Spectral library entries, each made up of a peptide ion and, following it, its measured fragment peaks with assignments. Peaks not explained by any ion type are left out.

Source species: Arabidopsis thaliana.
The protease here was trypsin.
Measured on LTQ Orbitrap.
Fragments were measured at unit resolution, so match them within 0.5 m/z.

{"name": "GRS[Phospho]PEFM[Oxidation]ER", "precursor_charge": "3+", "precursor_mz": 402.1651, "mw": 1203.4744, "MZ": [608.34,607.23,599.42,598.35,452.15,451.21,328.90,304.19,299.81,287.16,255.19,214.15], "intensity": [8.9,40.4,11.6,48.8,11.7,47.2,22.0,70.5,100.0,6.0,25.9,6.4], "assignment": ["b(5) 13C","b(5)","y(4) 13C","y(4)","y(3) 13C","y(3)","b(6)-H3PO4 2+","y(2)","y(4) 2+","y(2)-NH3","b(5)-H3PO4 2+","b(2)"]}
ID confidence: firm

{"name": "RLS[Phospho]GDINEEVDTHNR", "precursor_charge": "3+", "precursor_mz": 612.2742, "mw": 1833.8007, "MZ": [996.49,965.39,867.48,742.46,741.39,700.09,656.45,643.34,642.33,579.85,527.38,511.30,498.95,427.28,426.34,371.49,339.32], "intensity": [1.5,2.2,1.3,1.8,5.7,3.7,2.4,2.5,8.4,100.0,2.6,3.7,2.5,1.1,3.6,2.1,2.2], "assignment": ["b(9)-H3PO4","b(8)","b(8)-H3PO4","y(6) 13C","y(6)","y(12) 2+","b(12)-H3PO4 2+","y(5) 13C","y(5)","parent-H3PO4 3+","y(4)","b(5)-H3PO4","b(9)-H3PO4 2+","y(3) 13C","y(3)","y(6) 2+","b(3)-H3PO4"]}
ID confidence: firm

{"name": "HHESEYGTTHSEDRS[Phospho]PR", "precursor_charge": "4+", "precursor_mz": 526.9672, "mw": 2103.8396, "MZ": [743.49,698.66,694.61,662.00,652.89,621.19,620.27,612.13,579.55,502.82,496.09,275.06,272.23], "intensity": [14.8,10.4,8.6,25.2,9.8,4.0,14.4,29.2,100.0,97.4,13.5,6.1,42.6], "assignment": ["y(12) 2+","b(12) 2+","y(12)-H3PO4 2+","y(11) 2+","y(11)-H2O 2+","b(5) 13C","b(5)","b(15) 3+ or y(5)-H3PO4","b(15)-H3PO4 3+","parent-H3PO4 4+","y(12) 3+","b(2)","y(2)"]}
ID confidence: firm

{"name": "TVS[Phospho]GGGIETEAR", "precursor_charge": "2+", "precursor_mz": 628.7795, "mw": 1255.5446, "MZ": [1056.35,958.52,913.49,889.52,775.52,718.31,683.58,579.77,554.28,479.80,476.46,384.19], "intensity": [25.1,3.5,3.6,7.7,5.0,2.8,5.6,100.0,4.8,11.7,10.9,3.0], "assignment": ["y(10)","y(10)-H3PO4","b(10)-H3PO4","y(9)","y(7)","y(6)","b(8)-H3PO4","parent-H3PO4 2+","b(7)-H3PO4","y(10)-H3PO4 2+","y(4)","b(5)-H3PO4"]}
ID confidence: firm